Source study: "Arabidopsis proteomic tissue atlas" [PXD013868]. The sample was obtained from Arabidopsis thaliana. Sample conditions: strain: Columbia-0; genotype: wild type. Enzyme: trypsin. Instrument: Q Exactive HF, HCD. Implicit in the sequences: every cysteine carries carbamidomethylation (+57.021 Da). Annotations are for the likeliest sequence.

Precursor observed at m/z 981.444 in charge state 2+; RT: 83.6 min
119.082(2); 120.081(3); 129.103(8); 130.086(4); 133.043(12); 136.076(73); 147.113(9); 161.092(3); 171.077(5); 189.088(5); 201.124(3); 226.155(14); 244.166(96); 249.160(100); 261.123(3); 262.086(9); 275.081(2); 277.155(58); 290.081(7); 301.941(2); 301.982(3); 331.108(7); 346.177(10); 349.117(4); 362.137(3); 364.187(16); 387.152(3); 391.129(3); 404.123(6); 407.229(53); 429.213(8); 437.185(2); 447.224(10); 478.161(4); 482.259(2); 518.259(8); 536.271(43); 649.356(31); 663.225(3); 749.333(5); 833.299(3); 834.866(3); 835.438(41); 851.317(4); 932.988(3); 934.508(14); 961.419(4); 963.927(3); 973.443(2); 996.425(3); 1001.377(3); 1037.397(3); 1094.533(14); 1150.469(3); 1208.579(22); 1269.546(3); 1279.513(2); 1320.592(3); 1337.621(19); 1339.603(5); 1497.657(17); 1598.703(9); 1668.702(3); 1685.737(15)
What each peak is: y1 147.113 | y2 244.166 | y3 407.229 | y4 536.271 | y5 649.356 | y6 835.438 | y7 934.508 | y8 1094.533 | y9 1208.579 | y10 1337.621 | y11 1497.657 | y11++ 749.333 | y12 1598.703 | y13 1685.737 | b2 277.155 | b3 364.187 | y1-H2O 129.103 | y1-NH3 130.086 | y2-H2O 226.155 | y4-H2O 518.259 | y10-NH3 1320.592 | y13-NH3 1668.702 | b3-H2O 346.177 | b4-H2O 447.224 | b7-NH3 851.317 | a2 249.160 | ST-CO internal 161.092 | ST-H2O internal 171.077 | ST internal 189.088 | LS internal 201.124 | YP internal 261.123 | TC internal 262.086 | NC internal 275.081 | CE internal 290.081 | STC-H2O internal 331.108 | STC internal 349.117 | TCE internal 391.129 | CEN internal 404.123 | WIE internal 429.213 | STCE internal 478.161 | imm(C(cam)) 133.043 | imm(Y) 136.076
Suggested sequence: YLSTCENCVWIEYPK (0.99)
Theoretical neutral mass: 1960.8699 Da
Explained intensity: 93%
Bond coverage: 13 of 14
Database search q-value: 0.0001